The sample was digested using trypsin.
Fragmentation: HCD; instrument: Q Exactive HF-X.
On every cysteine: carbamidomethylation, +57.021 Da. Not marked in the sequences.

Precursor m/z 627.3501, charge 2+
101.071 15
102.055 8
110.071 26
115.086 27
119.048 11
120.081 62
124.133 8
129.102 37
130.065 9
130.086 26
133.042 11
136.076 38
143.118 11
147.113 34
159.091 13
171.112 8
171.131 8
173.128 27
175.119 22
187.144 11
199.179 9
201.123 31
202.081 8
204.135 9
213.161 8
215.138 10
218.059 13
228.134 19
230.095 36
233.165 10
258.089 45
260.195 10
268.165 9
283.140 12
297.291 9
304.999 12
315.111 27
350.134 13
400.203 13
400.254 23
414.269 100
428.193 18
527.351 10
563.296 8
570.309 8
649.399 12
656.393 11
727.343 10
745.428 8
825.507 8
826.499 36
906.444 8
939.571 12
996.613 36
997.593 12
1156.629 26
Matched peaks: {"147.113": "y1+", "260.195": "y2+", "414.269": "y4+", "527.351": "y5+", "656.393": "y6+", "826.499": "y8+", "939.571": "y9+", "996.613": "y10+", "1156.629": "y11+", "258.089": "b2+", "315.111": "b3+", "428.193": "b4+", "727.343": "b7+", "129.102": "y1-H2O+", "130.086": "y1-NH3+", "570.309": "y11-NH3++", "230.095": "a2+", "143.118": "GL-CO internal", "171.112": "GL internal", "218.059": "CG internal", "228.134": "GLG internal", "268.165": "IPG internal", "102.055": "immonium E", "133.042": "immonium C(cam)"}
Peptide matches: {"PCGLGLEIPGLK": 0.99}
Modified residues: only the fixed ones | Molecular formula: C56H96N14O16S | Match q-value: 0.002 | Order taken from the database: G5-L6, P9-G10